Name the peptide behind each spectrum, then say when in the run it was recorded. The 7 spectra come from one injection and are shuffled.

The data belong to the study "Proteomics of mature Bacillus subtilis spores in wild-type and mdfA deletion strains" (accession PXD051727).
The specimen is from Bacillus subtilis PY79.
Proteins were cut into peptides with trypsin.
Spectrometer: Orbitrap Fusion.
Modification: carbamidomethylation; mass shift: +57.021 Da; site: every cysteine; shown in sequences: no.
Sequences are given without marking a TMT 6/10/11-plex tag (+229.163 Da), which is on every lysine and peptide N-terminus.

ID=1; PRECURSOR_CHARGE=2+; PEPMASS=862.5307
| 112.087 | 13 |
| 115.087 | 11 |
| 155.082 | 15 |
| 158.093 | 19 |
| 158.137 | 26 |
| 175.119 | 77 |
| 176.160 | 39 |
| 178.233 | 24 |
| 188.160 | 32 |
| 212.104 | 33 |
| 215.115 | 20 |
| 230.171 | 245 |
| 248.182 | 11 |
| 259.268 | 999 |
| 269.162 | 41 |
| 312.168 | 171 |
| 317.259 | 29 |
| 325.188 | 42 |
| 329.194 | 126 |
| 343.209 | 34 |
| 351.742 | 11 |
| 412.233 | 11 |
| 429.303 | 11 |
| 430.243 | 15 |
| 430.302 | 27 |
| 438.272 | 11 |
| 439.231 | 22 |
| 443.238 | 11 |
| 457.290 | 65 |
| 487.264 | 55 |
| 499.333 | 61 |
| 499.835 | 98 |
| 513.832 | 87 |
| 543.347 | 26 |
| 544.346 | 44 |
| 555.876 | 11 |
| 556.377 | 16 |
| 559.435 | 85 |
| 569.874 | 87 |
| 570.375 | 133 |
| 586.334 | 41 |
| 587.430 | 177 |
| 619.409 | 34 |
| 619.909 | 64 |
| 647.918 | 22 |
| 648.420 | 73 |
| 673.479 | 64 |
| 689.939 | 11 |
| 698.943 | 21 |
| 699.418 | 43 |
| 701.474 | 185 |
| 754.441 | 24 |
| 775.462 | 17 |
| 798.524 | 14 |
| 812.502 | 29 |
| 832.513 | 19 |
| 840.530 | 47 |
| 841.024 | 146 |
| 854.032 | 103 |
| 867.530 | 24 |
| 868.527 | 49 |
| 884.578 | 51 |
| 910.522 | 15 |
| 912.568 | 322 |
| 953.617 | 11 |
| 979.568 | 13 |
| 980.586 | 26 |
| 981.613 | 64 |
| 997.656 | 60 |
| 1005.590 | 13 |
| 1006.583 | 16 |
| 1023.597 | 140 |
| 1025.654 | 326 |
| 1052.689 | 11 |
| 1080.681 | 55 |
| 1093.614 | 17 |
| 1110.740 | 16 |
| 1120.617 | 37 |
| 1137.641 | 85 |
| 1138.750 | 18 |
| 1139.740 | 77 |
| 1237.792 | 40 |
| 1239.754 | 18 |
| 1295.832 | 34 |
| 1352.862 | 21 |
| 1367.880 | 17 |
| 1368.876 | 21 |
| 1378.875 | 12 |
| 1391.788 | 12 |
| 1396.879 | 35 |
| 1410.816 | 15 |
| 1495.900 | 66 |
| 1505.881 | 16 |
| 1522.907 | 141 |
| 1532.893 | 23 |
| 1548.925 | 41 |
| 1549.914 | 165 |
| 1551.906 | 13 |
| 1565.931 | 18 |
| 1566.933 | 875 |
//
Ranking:
1. KNPNIIVGTPGR (99%)
Peak labels:
mz,ion
112.087,imm(R-NH3)
158.093,y1-NH3
175.119,y1
215.115,y2-NH3
230.171,cleaved tag
312.168,y3-NH3
325.188,internal-PNI
329.194,y3
412.233,y4-H2O
430.243,y4
438.272,internal-PNII
439.231,internal-NPNI
487.264,y5
559.435,a1
569.874,b6++
586.334,y6
587.430,b1
619.409,b7++
647.918,b8++
673.479,a2
699.418,y7
701.474,b2
798.524,b3
812.502,y8
884.578,a4
912.568,b4
997.656,a5
1005.590,y10-H2O
1023.597,y10
1025.654,b5
1120.617,y11-NH3
1137.641,y11
Retention time: 40.4 min

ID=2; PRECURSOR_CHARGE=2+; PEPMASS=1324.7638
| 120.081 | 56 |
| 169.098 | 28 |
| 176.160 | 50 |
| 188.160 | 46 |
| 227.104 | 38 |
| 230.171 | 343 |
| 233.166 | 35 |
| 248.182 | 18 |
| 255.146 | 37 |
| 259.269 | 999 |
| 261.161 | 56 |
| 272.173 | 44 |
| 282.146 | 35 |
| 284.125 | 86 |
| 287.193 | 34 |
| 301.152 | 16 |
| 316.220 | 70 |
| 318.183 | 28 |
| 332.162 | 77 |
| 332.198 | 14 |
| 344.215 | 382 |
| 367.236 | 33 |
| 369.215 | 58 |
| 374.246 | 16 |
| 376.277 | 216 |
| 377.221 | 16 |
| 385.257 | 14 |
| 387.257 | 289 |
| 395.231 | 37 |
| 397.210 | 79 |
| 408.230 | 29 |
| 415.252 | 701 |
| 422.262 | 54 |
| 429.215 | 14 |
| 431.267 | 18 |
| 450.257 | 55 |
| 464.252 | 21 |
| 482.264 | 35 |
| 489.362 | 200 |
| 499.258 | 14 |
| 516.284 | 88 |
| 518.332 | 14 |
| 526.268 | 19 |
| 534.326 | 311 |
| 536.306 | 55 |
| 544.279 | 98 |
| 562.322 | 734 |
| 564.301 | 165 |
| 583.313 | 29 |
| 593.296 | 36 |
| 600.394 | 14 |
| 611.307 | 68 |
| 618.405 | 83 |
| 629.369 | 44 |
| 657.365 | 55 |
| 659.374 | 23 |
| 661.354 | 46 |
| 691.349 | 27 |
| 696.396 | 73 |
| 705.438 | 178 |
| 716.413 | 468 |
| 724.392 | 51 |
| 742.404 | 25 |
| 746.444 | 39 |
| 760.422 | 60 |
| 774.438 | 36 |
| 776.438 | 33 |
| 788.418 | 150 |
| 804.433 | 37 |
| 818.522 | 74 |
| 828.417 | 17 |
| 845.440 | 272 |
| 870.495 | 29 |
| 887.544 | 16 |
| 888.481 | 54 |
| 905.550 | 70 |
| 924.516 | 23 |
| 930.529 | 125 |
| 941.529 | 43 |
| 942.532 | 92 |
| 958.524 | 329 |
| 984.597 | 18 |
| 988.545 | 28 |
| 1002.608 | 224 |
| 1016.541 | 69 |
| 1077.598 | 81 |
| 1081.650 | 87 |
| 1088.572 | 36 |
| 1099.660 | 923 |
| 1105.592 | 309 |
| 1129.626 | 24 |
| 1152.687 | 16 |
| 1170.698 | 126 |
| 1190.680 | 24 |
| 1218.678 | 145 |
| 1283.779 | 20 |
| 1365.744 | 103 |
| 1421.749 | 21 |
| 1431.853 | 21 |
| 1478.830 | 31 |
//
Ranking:
1. NAFPEGLFIFLAPPSLSELK (99%)
Peak labels:
mz,ion
120.081,imm(F)
169.098,internal-AP
227.104,internal-PE
230.171,cleaved tag
233.166,internal-LF-CO
261.161,internal-LF
282.146,internal-PPS
284.125,internal-PEG
316.220,a1
318.183,internal-GLF
332.198,internal-FLA
344.215,b1
374.246,internal-LFI
376.277,y1
387.257,a2
395.231,internal-PPSL
397.210,internal-PEGL
408.230,internal-FIF
415.252,b2
431.267,internal-GLFI
482.264,internal-PPSLS
489.362,y2
534.326,a3
544.279,internal-PEGLF
562.322,b3
600.394,y3-H2O
611.307,internal-PPSLSE
618.405,y3
657.365,internal-PEGLFI
659.374,b4
705.438,y4
760.422,a5
788.418,b5
818.522,y5
828.417,b6-NH3
845.440,b6
887.544,y6-H2O
905.550,y6
930.529,a7
958.524,b7
984.597,y7-H2O
1002.608,y7
1077.598,a8
1081.650,y8-H2O
1088.572,b8-NH3
1099.660,y8
1105.592,b8
1152.687,y9-H2O
1170.698,y9
1190.680,a9
1218.678,b9
1283.779,y10
1365.744,b10
1478.830,b11
Retention time: 113.5 min

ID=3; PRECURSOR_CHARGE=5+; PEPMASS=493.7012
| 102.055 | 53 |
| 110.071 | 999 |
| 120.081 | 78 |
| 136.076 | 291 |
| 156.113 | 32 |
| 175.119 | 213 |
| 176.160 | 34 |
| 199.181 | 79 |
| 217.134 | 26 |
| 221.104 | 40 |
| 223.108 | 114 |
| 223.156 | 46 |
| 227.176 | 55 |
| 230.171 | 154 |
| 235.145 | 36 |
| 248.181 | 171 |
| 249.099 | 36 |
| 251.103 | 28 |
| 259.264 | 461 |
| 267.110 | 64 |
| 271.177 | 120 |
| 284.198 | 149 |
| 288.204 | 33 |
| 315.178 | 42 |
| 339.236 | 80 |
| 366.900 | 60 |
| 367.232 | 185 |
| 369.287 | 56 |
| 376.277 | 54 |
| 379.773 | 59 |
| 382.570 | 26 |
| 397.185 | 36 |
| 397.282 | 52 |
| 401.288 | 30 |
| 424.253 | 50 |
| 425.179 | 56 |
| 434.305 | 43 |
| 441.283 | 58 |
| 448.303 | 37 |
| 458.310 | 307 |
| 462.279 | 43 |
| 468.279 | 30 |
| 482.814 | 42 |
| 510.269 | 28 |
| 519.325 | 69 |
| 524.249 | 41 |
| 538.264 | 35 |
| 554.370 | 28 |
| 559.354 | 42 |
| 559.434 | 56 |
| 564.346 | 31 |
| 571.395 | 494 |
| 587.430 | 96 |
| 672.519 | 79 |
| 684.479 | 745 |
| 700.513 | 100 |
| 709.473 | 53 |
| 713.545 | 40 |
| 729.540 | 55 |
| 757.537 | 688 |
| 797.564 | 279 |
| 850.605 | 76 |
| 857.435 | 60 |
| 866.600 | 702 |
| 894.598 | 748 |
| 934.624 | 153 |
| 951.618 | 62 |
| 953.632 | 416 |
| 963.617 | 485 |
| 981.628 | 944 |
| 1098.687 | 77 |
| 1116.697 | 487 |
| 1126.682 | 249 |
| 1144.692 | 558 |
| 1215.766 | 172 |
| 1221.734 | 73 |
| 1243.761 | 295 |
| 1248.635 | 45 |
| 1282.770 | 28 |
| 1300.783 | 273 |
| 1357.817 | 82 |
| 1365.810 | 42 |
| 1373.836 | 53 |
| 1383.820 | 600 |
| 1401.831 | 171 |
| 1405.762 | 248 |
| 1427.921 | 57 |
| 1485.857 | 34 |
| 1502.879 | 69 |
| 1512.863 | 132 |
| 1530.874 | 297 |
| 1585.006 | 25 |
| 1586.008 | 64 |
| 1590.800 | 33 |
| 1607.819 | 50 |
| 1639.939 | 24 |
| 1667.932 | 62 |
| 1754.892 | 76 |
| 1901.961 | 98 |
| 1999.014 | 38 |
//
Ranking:
1. KLGHSYVGTEHILLGLIR (99%)
Peak labels:
mz,ion
102.055,imm(E)
110.071,imm(H)
136.076,imm(Y)
175.119,y1
199.181,internal-IL-CO
223.108,internal-SY-CO
227.176,internal-IL
230.171,cleaved tag
249.099,internal-EH-H2O
251.103,internal-SY
267.110,internal-EH
271.177,y2-NH3
284.198,internal-LLG
288.204,y2
397.282,internal-ILLG
401.288,y3
425.179,internal-GTEH
441.283,y4-NH3
458.310,y4
554.370,y5-NH3
559.434,a1
571.395,y5
587.430,b1
672.519,a2
684.479,y6
700.513,b2
729.540,a3
757.537,b3
797.564,y7
866.600,a4
894.598,b4
934.624,y8
953.632,a5
963.617,b5-H2O
981.628,b5
1116.697,a6
1126.682,b6-H2O
1144.692,b6
1215.766,a7
1221.734,y11
1243.761,b7
1282.770,b8-H2O
1300.783,b8
1373.836,a9
1383.820,b9-H2O
1401.831,b9
1502.879,a10
1512.863,b10-H2O
1530.874,b10
1639.939,a11
1667.932,b11
Retention time: 72.3 min

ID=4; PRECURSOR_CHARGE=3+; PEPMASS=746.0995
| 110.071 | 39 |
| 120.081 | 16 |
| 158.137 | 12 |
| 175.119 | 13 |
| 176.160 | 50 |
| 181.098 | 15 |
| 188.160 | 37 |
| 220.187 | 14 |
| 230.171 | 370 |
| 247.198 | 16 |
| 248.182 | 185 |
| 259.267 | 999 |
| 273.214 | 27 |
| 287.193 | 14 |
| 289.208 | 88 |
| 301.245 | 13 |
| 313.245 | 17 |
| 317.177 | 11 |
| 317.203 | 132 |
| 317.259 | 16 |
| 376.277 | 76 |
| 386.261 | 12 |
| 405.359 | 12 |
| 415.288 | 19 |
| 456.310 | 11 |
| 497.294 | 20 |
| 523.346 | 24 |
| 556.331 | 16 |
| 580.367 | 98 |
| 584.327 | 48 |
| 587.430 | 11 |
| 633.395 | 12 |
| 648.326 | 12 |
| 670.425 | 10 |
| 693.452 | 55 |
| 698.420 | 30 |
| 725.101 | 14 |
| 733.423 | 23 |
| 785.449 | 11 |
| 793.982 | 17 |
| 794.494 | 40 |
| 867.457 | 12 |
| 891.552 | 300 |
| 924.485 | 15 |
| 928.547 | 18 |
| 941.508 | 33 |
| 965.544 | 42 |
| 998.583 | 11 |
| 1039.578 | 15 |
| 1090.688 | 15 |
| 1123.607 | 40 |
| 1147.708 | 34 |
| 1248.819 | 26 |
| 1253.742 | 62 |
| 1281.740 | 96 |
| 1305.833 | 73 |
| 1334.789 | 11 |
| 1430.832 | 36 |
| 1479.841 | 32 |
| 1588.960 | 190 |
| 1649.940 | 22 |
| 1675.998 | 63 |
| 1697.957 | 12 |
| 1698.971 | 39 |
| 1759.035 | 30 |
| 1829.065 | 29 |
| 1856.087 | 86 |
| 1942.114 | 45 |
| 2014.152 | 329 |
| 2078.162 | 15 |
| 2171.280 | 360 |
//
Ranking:
1. SPM(ox)SPWGKPTLGFK (99%)
Peak labels:
mz,ion
120.081,imm(F)
230.171,cleaved tag
289.208,a1
317.203,b1
376.277,y1
386.261,a2
497.294,b3-CH4SO
523.346,y2
580.367,y3
584.327,b4-CH4SO
648.326,b4
693.452,y4
698.420,internal-PWGK
794.494,y5
867.457,b6-CH4SO
891.552,y6
924.485,b7-CH4SO
1248.819,y7
1281.740,b8-CH4SO
1305.833,y8
1479.841,b10-CH4SO
1588.960,y10
1649.940,b12-CH4SO
1675.998,y11
1759.035,y12-CH4SO
1856.087,y13-CH4SO
Retention time: 67.9 min

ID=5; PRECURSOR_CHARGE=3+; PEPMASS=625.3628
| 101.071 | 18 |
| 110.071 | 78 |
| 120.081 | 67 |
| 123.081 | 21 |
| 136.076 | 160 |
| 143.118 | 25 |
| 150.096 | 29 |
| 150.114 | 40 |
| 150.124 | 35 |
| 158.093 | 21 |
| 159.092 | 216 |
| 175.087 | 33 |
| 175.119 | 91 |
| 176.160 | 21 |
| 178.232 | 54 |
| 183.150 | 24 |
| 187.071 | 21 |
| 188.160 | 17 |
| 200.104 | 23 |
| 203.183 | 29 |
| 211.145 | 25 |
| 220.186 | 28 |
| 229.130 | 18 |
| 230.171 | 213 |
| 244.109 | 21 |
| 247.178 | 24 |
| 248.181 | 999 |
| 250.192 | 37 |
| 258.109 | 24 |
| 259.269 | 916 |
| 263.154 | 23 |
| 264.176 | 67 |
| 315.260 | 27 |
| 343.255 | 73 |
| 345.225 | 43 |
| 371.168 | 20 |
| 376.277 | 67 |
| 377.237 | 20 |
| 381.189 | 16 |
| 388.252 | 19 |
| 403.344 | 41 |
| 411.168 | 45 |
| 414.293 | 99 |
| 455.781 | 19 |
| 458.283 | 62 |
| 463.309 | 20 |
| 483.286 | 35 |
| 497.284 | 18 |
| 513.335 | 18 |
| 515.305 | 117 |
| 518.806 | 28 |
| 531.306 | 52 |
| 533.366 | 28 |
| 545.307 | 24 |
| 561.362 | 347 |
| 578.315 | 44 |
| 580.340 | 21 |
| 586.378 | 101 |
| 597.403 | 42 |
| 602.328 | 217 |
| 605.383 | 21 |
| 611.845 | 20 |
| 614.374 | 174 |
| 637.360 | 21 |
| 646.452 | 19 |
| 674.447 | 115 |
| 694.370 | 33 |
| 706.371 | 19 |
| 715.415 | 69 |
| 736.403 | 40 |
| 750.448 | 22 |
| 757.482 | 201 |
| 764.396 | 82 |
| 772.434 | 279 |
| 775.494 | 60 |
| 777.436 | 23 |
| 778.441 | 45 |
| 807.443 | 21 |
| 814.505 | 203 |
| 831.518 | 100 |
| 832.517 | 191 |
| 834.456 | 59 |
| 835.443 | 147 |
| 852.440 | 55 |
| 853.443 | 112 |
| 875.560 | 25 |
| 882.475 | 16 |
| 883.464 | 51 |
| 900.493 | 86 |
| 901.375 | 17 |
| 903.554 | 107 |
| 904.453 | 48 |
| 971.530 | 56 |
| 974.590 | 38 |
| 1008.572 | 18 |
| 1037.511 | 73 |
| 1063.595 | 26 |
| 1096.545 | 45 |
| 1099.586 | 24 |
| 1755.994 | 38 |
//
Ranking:
1. IAFITGAAQGIGEAVAR (99%)
Peak labels:
mz,ion
101.071,imm(Q)
120.081,imm(F)
158.093,y1-NH3
175.119,y1
200.104,internal-GAA
229.130,y2-NH3
230.171,cleaved tag
258.109,internal-GEA
315.260,a1
343.255,b1
345.225,y3
414.293,b2
533.366,a3
545.307,y5
561.362,b3
602.328,y6
646.452,a4
674.447,b4
715.415,y7
757.482,b5-H2O
772.434,y8
775.494,b5
814.505,b6-H2O
832.517,b6
875.560,a7
882.475,y9-H2O
883.464,y9-NH3
900.493,y9
903.554,b7
971.530,y10
974.590,b8
1099.586,y12
Likely interfering peptide: IDGVYGWGTYWAVR, charge 3, m/z 624.66; its peaks: b2 458.283, b3 515.305, y4 531.306, b4 614.374, y5 694.370, b5 777.436, b6 834.456, y7 852.440
Retention time: 90.3 min

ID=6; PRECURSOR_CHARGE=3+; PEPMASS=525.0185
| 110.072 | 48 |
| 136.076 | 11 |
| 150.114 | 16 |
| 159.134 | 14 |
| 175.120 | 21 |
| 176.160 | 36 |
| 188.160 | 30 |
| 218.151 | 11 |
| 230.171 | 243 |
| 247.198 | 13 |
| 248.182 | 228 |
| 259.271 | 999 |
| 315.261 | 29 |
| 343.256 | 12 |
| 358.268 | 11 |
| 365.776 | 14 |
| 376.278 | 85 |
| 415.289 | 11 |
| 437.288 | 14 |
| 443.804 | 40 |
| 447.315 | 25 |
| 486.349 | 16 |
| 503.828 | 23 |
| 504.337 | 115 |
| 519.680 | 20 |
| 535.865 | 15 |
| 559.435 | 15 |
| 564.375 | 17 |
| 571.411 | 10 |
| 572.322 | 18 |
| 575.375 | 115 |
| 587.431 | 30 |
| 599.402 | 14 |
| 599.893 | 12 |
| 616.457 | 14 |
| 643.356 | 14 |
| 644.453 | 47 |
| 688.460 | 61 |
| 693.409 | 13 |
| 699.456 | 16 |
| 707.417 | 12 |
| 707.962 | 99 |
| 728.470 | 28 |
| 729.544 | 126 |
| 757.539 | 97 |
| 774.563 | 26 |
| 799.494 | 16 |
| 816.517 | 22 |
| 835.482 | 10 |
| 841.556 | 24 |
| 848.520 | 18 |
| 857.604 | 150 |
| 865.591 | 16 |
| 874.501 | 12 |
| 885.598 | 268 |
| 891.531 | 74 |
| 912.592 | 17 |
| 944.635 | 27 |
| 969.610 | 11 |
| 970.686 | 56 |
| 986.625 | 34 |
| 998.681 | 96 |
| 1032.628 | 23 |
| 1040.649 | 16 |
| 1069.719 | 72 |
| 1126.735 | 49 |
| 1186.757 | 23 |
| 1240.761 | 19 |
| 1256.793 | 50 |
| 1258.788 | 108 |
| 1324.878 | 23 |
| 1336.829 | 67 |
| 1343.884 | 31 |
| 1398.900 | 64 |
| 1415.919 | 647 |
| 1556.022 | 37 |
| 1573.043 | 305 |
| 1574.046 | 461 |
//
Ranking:
1. KGLQLAGAK (99%)
Peak labels:
mz,ion
230.171,cleaved tag
358.268,y1-H2O
376.278,y1
447.315,y2
504.337,y3
559.435,a1
575.375,y4
587.431,b1
616.457,a2
644.453,b2
688.460,y5
729.544,a3
757.539,b3
799.494,y6-NH3
816.517,y6
857.604,a4
885.598,b4
970.686,a5
986.625,y8
998.681,b5
1069.719,b6
1126.735,b7
1573.043,prec
1574.046,prec M+1
Retention time: 42.8 min

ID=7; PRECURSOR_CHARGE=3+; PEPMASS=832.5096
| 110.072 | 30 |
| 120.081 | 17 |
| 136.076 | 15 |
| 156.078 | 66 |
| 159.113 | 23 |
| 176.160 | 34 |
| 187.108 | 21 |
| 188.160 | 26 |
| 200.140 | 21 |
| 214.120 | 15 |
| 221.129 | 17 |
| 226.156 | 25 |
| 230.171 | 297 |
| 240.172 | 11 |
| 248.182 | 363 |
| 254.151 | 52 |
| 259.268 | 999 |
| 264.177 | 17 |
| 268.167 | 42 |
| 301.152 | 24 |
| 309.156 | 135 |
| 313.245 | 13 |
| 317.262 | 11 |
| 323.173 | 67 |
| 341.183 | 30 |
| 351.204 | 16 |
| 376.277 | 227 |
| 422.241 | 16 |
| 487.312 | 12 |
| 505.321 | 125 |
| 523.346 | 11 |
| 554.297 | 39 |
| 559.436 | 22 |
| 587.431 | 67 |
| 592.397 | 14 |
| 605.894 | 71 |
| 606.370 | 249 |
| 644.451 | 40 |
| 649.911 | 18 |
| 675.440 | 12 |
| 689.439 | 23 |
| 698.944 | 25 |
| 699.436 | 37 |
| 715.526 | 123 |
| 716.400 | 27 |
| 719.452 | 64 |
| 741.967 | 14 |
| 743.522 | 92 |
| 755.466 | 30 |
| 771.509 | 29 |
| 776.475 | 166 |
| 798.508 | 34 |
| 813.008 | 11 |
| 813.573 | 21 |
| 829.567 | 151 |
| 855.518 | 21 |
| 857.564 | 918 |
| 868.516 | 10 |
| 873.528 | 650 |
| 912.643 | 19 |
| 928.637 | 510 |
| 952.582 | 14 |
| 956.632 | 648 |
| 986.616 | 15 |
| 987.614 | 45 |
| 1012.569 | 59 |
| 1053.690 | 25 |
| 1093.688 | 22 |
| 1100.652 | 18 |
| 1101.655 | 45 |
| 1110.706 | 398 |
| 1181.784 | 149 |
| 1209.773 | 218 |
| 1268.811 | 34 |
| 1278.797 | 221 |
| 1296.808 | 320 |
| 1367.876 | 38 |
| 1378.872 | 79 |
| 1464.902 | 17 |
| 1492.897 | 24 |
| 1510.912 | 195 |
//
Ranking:
1. KGVNVPGVSVNLPGITEK (99%)
Peak labels:
mz,ion
159.113,internal-VS-CO
187.108,internal-VS
214.120,internal-VN
230.171,cleaved tag
254.151,internal-VPG
268.167,internal-LPG
301.152,internal-SVN
341.183,internal-PGVS
376.277,y1
487.312,y2-H2O
505.321,y2
554.297,internal-PGVSVN
559.436,a1
587.431,b1
606.370,y3
644.451,b2
689.439,b10-H2O++
715.526,a3
719.452,y4
743.522,b3
755.466,b11++
776.475,y5
829.567,a4
855.518,y6-H2O
857.564,b4
873.528,y6
928.637,a5
956.632,b5
986.616,y7
1053.690,b6
1093.688,b7-NH3
1100.652,y8
1110.706,b7
1181.784,a8
1209.773,b8
1268.811,a9
1278.797,b9-H2O
1296.808,b9
1492.897,b11-NH3
Retention time: 75.9 min